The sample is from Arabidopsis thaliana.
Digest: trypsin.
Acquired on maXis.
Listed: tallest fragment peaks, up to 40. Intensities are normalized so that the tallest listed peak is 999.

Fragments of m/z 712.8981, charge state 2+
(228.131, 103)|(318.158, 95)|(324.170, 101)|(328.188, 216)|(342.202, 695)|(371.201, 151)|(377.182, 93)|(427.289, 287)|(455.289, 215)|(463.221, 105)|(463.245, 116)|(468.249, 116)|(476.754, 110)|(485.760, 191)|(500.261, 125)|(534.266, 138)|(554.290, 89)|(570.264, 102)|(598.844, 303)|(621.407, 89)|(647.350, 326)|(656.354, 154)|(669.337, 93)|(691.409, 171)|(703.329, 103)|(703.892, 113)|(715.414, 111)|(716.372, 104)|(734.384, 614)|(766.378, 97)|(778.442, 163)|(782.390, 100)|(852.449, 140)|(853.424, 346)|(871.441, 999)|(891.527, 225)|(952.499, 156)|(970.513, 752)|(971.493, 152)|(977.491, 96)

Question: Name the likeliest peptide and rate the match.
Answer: LDLIVHSLYSHK
Chance of being right: 99%

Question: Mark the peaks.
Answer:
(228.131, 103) none|(318.158, 95) none|(324.170, 101) none|(328.188, 216) none|(342.202, 695) b3|(371.201, 151) y3|(377.182, 93) none|(427.289, 287) a4|(455.289, 215) b4|(463.221, 105) none|(463.245, 116) none|(468.249, 116) none|(476.754, 110) y8-H2O²⁺|(485.760, 191) y8²⁺|(500.261, 125) none|(534.266, 138) y4|(554.290, 89) none|(570.264, 102) none|(598.844, 303) y10²⁺|(621.407, 89) none|(647.350, 326) y5|(656.354, 154) y11²⁺|(669.337, 93) none|(691.409, 171) b6|(703.329, 103) none|(703.892, 113) precursor-H2O²⁺|(715.414, 111) none|(716.372, 104) y6-H2O|(734.384, 614) y6|(766.378, 97) none|(778.442, 163) b7|(782.390, 100) none|(852.449, 140) none|(853.424, 346) y7-H2O|(871.441, 999) y7|(891.527, 225) b8|(952.499, 156) y8-H2O|(970.513, 752) y8|(971.493, 152) none|(977.491, 96) none

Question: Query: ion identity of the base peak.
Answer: Assignment for m/z 871.441: y7, i.e. the last 7 residues (HSLYSHK), charge 1+.

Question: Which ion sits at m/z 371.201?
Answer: It is y3 at m/z 371.201: the last 3 residues (SHK), charge 1+.

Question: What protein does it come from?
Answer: Heat shock protein 90-5, chloroplastic (HSP90-5, Q9SIF2), residues 89 to 100; number of other genes with the same peptide: 2.

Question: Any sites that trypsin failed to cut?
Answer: There are none.